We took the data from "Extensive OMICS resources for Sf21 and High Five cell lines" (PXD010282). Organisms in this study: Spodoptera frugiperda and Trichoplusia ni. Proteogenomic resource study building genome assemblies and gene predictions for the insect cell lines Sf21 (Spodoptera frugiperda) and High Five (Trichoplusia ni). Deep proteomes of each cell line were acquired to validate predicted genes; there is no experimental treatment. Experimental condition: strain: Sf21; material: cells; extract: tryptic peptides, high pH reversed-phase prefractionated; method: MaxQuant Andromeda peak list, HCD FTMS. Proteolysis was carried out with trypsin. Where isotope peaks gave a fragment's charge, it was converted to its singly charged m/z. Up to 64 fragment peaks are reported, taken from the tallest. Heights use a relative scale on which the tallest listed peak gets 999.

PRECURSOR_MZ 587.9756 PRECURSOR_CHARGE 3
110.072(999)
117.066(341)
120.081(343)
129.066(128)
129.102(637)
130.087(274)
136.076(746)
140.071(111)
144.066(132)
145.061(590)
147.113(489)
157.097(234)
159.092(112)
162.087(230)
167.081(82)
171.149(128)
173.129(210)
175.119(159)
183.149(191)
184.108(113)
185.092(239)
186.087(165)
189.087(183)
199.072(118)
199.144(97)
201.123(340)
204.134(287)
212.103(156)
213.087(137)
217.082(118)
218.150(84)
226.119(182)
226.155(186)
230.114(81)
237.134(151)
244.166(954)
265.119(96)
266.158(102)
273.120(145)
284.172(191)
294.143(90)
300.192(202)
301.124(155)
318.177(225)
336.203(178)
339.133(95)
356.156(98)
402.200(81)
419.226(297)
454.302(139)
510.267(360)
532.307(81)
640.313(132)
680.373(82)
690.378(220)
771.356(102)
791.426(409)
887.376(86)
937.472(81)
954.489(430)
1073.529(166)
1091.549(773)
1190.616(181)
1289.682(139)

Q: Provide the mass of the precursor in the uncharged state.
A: (m/z − 1.00728) × 3 = 1760.905 Da.

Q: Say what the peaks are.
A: [(147.113, "y1"), (204.134, "y2"), (318.177, "y3"), (419.226, "y4"), (532.307, "y5"), (690.378, "y7"), (791.426, "y8"), (954.489, "y9"), (1091.549, "y10"), (1190.616, "y11"), (1289.682, "y12"), (145.061, "b2"), (273.120, "b3"), (129.102, "y1-H2O"), (130.087, "y1-NH3"), (402.200, "y4-NH3"), (1073.529, "y10-H2O"), (356.156, "b4-H2O"), (117.066, "a2"), (171.149, "internal VV-CO"), (173.129, "internal TV-CO"), (186.087, "internal GQ"), (199.144, "internal VV"), (201.123, "internal TV"), (212.103, "internal QT-H2O"), (230.114, "internal QT"), (237.134, "internal VH"), (265.119, "internal YT"), (300.192, "internal TVV"), (336.203, "internal VVH"), (110.072, "Imm-H"), (136.076, "Imm-Y")]

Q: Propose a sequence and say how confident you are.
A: SGQTVVVHYTGTLTNGK (near certain)

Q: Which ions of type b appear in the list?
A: b2 and b3.

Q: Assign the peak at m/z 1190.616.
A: m/z 1190.616 is due to y11, that is, the last 11 residues (VHYTGTLTNGK), charge 1+.